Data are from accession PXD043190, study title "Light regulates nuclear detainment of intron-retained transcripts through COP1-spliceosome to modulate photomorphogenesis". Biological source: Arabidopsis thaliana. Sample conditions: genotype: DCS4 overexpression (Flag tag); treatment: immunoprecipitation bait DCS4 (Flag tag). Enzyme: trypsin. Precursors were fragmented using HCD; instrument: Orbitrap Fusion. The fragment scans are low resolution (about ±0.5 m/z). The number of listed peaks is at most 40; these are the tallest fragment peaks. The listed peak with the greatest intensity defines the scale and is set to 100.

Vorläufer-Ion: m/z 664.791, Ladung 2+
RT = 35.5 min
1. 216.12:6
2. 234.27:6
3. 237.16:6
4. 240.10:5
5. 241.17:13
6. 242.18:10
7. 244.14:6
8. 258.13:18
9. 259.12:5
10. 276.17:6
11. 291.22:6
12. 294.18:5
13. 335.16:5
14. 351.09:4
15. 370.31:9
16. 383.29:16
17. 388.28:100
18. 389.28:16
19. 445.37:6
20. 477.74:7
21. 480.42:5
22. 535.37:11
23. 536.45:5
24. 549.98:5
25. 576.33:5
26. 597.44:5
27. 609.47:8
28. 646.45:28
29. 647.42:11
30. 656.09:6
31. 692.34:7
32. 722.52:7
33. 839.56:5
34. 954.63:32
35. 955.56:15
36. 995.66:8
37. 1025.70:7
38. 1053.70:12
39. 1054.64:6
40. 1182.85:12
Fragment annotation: 237.16 (b2) | 294.18 (b3) | 480.42 (b4) | 609.47 (b5) | 839.56 (b7) | 954.63 (b8) | 1053.70 (b9) | 1182.85 (b10) | 1025.70 (a9) | 656.09 (precursor-H2O++) | 955.56 (b8 isotope) | 1054.64 (b9 isotope)
Rank 1: VHGWETEDVEQ (confidence 99%)
Mods: none
Monoisotopic mass: 1327.5681 Da
Share of listed intensity explained: 26%
Backbone bonds with an ion: 8 of 10
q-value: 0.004
Measured neutral mass: 1327.567 Da
Stretches of unproven order: V1-H2, T6-E7